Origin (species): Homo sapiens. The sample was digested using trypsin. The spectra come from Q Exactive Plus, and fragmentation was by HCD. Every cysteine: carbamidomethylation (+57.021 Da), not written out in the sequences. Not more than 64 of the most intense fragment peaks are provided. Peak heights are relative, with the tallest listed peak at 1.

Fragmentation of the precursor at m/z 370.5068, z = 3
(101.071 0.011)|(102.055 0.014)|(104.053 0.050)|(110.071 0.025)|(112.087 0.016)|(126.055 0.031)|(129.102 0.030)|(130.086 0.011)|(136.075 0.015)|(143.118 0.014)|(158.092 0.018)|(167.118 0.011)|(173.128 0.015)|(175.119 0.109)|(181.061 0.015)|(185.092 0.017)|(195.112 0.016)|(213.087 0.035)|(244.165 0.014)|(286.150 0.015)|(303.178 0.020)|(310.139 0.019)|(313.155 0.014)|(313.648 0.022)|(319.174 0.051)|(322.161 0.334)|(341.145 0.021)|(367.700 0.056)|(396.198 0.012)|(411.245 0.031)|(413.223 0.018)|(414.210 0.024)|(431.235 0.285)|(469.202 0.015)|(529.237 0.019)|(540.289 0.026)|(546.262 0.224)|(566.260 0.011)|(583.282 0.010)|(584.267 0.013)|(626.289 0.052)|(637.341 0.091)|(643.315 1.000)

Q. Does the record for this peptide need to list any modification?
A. No, none.

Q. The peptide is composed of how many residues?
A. It has 9 residues.

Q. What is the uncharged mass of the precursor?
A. The calculation (m/z − 1.00728) × 3 returns 1108.499 Da.

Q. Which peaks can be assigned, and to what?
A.
m/z 175.119: y1 +R
m/z 411.245: y3 +HV
m/z 540.289: y4 +E
m/z 637.341: y5 +P
m/z 319.174: y5 2+
m/z 367.700: y6 2+ +P
m/z 158.092: y1-NH3
m/z 102.055: a1
m/z 104.053: imm. M
m/z 110.071: imm. H
m/z 112.087: imm. R-NH3

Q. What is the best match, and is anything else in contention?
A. EDMPPEHVR
How sure: 99%
Competing matches: -

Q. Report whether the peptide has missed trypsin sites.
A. No, none.

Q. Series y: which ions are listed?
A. y1, y3, y4, y5 and y6.

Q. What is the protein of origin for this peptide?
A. Pre-mRNA-processing-splicing factor 8 (PRPF8, Q6P2Q9), residues 59 to 67.